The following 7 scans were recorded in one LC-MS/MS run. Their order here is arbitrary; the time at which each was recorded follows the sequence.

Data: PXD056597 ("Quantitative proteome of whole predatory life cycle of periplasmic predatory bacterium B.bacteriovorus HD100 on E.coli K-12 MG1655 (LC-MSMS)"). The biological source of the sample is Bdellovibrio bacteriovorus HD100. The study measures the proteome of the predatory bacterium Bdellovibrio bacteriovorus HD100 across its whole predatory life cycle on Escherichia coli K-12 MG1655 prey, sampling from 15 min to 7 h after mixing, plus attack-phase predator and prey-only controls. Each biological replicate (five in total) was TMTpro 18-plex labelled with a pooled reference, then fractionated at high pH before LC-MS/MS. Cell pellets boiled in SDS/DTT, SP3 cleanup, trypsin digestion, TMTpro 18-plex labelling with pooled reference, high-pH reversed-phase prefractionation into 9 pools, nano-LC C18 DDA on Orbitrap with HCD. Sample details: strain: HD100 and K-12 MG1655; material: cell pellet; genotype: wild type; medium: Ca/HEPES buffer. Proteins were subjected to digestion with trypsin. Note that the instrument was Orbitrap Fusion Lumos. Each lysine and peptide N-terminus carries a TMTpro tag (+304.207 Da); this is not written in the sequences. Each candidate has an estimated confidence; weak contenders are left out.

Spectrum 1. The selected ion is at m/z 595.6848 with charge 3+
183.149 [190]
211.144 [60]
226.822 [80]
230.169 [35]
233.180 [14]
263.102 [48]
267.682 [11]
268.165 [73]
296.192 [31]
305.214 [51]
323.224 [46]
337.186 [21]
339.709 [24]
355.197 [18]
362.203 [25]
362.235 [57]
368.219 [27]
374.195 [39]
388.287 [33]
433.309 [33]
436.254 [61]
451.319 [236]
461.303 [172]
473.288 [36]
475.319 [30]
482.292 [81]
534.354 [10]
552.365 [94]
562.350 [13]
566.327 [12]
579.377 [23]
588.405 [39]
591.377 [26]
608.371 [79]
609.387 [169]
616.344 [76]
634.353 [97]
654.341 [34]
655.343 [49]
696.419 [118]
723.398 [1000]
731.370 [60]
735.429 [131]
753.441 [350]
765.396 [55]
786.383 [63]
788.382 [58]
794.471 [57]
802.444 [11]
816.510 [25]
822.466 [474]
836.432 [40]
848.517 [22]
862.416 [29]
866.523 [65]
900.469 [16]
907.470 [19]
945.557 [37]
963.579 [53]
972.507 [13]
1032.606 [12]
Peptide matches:
1) GVFDVPIGSGTK - 99%
Marked peaks:
ion	m/z
y1	451.319
y2	552.365
y3	609.387
y4	696.419
y5	753.441
y6	866.523
y7	963.579
y7(2+)	482.292
b1	362.235
b2	461.303
b3	608.371
b4	723.398
b5	822.466
b7	1032.606
y2-H2O	534.354
y2-H2O(2+)	267.682
y3-H2O	591.377
y3-H2O(2+)	296.192
y4-H2O(2+)	339.709
y5-H2O	735.429
y5-H2O(2+)	368.219
y6-H2O	848.517
y7-H2O(2+)	473.288
a2	433.309
a5	794.471
internal PI-CO	183.149
internal PI	211.144
internal FD	263.102
internal PIG	268.165
internal PIGS	355.197
tag ion	305.214
RT: 74.8 min

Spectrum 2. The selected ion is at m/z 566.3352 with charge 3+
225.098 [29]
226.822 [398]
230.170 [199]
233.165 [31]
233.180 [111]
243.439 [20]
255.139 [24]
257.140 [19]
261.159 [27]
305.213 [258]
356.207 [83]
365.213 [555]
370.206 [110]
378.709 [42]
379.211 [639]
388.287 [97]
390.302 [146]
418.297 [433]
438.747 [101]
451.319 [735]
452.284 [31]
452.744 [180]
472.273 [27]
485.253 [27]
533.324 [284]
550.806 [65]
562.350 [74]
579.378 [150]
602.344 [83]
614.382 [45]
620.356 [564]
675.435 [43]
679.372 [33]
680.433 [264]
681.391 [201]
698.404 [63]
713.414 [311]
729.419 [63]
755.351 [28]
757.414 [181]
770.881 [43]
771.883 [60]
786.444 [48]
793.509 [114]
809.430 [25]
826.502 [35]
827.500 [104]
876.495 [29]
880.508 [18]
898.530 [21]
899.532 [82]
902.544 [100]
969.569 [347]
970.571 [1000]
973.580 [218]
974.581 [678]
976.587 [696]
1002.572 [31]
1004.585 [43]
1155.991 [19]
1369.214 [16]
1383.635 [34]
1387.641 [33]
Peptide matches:
1) LDSHFLTQK - 99%
Marked peaks:
ion	m/z
y1	451.319
y2	579.378
y4	793.509
b1	418.297
b2	533.324
b3	620.356
b4	757.414
b4(2+)	379.211
b5(2+)	452.744
y2-NH3	562.350
b3-H2O	602.344
b4-H2O(2+)	370.206
b7-H2O(2+)	550.806
a1	390.302
a4	729.419
internal SHFL	485.253
tag ion	305.213
RT: 63.3 min

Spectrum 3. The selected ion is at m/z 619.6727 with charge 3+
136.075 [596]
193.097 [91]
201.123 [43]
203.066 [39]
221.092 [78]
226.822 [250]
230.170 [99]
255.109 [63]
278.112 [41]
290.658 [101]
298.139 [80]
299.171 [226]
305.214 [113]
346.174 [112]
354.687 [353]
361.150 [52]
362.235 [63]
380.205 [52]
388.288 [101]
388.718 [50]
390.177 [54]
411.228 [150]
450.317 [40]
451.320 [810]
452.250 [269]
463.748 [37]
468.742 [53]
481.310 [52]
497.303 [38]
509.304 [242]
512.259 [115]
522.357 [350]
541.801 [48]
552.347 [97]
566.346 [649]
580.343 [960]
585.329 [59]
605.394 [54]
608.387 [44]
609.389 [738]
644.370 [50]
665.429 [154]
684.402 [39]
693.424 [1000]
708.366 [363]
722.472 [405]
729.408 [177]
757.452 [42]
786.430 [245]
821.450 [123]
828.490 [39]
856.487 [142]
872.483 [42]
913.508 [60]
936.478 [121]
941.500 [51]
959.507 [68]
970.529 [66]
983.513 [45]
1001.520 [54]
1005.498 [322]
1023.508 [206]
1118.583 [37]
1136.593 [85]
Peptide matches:
1) GFAIYGGTGYDK - 99%
Marked peaks:
ion	m/z
y1	451.320
y2	566.346
y3	729.408
y4	786.430
y7	1001.520
b1	362.235
b2	509.304
b3	580.343
b4	693.424
b5	856.487
b6	913.508
b7	970.529
y6-H2O(2+)	463.748
y7-H2O	983.513
a2	481.310
a3	552.347
a4	665.429
a5	828.490
internal YG-CO	193.097
internal YG	221.092
internal YGG	278.112
imm Y	136.075
tag ion	305.214
Likely co-fragmented peptide: M(ox)QQLDSIISAK (3+, m/z 620.02): y2 522.357, y3 609.389, b3 708.366, y4 722.472, b4 821.450, b5 936.478, b6 1023.508, b7 1136.593
RT: 69.0 min

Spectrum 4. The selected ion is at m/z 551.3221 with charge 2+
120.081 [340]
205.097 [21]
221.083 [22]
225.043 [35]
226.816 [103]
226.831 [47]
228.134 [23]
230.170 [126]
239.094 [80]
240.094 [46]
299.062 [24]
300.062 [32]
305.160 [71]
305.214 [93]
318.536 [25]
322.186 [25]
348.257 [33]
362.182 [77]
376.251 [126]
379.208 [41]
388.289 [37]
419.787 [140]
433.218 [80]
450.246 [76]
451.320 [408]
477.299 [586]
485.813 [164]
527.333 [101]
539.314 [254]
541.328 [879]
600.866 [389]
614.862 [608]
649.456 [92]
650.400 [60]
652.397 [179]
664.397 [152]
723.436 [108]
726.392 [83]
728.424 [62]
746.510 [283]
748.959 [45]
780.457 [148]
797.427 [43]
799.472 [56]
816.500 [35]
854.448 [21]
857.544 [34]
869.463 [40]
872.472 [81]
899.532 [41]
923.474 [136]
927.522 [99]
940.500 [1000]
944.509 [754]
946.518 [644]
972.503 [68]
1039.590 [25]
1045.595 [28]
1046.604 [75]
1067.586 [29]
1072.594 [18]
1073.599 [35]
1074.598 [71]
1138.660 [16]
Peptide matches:
1) AYIAGFR - 99%
Marked peaks:
ion	m/z
y2	322.186
y3	379.208
y4	450.246
y6	726.392
b1	376.251
b2	539.314
b3	652.397
b4	723.436
b5	780.457
b6	927.522
y2-NH3	305.160
y3-NH3	362.182
y4-NH3	433.218
a1	348.257
a6	899.532
imm F	120.081
tag ion	305.214
RT: 60.5 min

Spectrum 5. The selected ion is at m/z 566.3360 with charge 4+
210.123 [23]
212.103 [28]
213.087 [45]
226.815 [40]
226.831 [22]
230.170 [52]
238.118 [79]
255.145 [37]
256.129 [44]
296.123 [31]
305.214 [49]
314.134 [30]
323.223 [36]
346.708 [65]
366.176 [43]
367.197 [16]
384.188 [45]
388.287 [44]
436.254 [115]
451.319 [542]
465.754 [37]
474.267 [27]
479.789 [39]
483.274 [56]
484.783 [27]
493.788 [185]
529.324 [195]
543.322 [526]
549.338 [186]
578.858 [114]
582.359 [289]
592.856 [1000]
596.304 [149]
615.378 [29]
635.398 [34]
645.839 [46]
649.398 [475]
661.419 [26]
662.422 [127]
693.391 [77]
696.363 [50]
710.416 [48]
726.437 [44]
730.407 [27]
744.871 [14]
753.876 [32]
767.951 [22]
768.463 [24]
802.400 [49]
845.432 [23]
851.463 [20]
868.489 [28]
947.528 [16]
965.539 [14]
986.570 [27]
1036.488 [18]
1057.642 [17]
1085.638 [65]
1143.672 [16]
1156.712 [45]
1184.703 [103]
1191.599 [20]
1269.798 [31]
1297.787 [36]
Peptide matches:
1) GRVPANSVVIPGTQMK - 99%
Marked peaks:
ion	m/z
y1	451.319
y2	582.359
y3	710.416
y5	868.489
y6	965.539
y6(2+)	483.274
b7	986.570
b7(2+)	493.788
b8	1085.638
b8(2+)	543.322
b9	1184.703
b9(2+)	592.856
b10	1297.787
b10(2+)	649.398
b12(2+)	726.437
y3-NH3	693.391
y5-NH3	851.463
y6-H2O	947.528
y6-H2O(2+)	474.267
b5-NH3	768.463
b7-H2O(2+)	484.783
b13-H2O(2+)	767.951
a8	1057.642
a9	1156.712
a10	1269.798
internal PGT-H2O	238.118
internal PGT	256.129
internal PGTQ	384.188
tag ion	305.214
RT: 60.8 min

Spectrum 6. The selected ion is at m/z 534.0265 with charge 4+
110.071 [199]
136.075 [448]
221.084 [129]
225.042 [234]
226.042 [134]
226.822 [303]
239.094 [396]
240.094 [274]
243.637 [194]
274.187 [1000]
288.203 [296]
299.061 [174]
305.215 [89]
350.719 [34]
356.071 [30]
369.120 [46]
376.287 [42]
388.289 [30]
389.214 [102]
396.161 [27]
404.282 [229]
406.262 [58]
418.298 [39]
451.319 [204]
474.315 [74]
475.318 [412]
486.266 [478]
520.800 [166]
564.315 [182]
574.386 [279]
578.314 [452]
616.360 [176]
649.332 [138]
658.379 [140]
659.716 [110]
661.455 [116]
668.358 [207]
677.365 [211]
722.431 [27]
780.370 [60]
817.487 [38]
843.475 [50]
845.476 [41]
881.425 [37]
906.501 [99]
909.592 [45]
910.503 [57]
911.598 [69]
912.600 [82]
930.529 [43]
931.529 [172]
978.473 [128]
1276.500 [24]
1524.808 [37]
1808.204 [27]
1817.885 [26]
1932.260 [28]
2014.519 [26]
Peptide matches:
1) VAVWGNHSPTMYPDVR - 99%
Marked peaks:
ion	m/z
y2	274.187
y3	389.214
y4	486.266
y4(2+)	243.637
y5	649.332
y6	780.370
y7	881.425
y8	978.473
b1	404.282
b2	475.318
b3	574.386
b5	817.487
b6	931.529
b8(2+)	578.314
b10(2+)	677.365
b10-H2O(2+)	668.358
a1	376.287
internal GNHS	396.161
imm H	110.071
imm Y	136.075
tag ion	305.215
RT: 66.0 min

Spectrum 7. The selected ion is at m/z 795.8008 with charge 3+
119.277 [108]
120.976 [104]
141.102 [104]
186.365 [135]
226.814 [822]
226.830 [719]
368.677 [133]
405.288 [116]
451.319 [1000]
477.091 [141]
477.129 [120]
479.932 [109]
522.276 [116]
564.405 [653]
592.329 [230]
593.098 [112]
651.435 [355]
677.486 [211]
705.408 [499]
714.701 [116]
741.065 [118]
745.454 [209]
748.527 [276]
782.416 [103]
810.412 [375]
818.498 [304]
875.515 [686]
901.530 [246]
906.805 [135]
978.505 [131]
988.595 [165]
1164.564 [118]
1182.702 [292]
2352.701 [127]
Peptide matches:
1) ASEIIGISQPALSYSIK - 99%
Marked peaks:
ion	m/z
y1	451.319
y2	564.405
y3	651.435
y5	901.530
y8	1182.702
b3	592.329
b4	705.408
b5	818.498
b6	875.515
b7	988.595
RT: 83.3 min